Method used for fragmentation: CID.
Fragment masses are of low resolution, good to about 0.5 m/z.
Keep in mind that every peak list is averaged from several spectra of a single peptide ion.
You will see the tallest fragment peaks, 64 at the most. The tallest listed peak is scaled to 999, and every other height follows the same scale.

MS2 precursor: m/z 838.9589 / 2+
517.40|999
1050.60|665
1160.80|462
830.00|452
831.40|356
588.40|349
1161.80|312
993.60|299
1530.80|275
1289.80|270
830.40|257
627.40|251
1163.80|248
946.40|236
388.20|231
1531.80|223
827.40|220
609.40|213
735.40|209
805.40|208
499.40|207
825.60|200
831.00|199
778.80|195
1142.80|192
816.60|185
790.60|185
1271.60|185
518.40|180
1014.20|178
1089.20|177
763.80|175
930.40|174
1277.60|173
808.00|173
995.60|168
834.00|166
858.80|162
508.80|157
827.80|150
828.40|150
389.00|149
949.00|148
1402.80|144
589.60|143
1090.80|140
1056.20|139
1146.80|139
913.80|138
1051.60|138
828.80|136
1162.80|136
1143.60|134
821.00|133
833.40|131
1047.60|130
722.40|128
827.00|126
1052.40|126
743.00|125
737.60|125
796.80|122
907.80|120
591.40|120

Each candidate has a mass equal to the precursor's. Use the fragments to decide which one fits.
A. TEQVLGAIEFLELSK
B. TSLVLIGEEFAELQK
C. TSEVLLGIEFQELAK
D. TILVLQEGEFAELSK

B - TSLVLIGEEFAELQK. Matched b and y ions: 2 for A, 13 for B, 5 for C and 1 for D.

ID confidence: 99%
Explained peaks: 388.20 y3 | 499.40 y4-H2O | 517.40 y4 | 518.40 y4 13C | 588.40 y5 | 589.60 y5 13C | 609.40 b6-H2O | 627.40 b6 | 735.40 y6 | 830.00 p-H2O++ | 993.60 y8 | 1050.60 y9 | 1051.60 y9 13C | 1142.80 b11-H2O | 1160.80 b11 | 1161.80 b11 13C | 1163.80 y10 | 1271.60 b12-H2O | 1289.80 b12 | 1402.80 b13 | 1530.80 b14 | 1531.80 b14 13C